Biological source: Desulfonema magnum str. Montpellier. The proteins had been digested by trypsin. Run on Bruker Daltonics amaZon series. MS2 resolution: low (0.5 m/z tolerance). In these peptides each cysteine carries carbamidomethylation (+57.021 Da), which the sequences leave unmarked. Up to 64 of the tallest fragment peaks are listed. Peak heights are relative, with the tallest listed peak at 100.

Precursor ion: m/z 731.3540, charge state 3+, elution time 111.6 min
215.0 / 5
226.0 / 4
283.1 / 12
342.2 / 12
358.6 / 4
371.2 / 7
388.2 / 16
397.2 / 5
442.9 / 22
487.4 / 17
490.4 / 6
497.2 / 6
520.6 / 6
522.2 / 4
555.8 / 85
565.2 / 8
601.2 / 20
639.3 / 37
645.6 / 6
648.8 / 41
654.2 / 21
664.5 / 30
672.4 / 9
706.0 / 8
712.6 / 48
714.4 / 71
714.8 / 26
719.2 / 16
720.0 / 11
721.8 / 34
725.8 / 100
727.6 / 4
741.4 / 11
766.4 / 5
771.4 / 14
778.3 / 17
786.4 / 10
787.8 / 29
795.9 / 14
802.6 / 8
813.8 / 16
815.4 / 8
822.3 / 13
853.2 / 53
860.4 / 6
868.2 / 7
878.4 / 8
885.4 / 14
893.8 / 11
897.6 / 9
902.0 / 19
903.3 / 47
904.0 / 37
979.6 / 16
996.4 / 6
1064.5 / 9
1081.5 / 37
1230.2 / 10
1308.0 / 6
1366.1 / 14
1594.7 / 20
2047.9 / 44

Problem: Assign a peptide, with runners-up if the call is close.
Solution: GSGWVDYMWPKPGEEAPSAK (0.99)

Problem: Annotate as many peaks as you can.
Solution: 555.8 -> y11++; 714.4 -> y13++; 853.2 -> y15++; 712.6 -> y19+++; 903.3 -> y16++; 2047.9 -> y18; 648.8 -> y12++; 664.5 -> y17+++; 654.2 -> b11++; 487.4 -> b5; 388.2 -> b4; 885.4 -> y9; 771.4 -> y8-NH3; 795.9 -> y14++ or b14++; 1064.5 -> b9-H2O; 878.4 -> b8-H2O; 860.4 -> b15++

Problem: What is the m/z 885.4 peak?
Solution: Identity of m/z 885.4: y9 - the last 9 residues (PGEEAPSAK), charge 1+.

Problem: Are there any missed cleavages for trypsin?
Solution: Count: 0.

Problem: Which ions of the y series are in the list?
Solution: y9, y11, y12, y13, y15, y16, y17, y18 and y19.

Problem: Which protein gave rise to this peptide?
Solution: Double Cache 2 domain-containing protein (dnm_043390, A0A975BMP2), residues 111 to 130.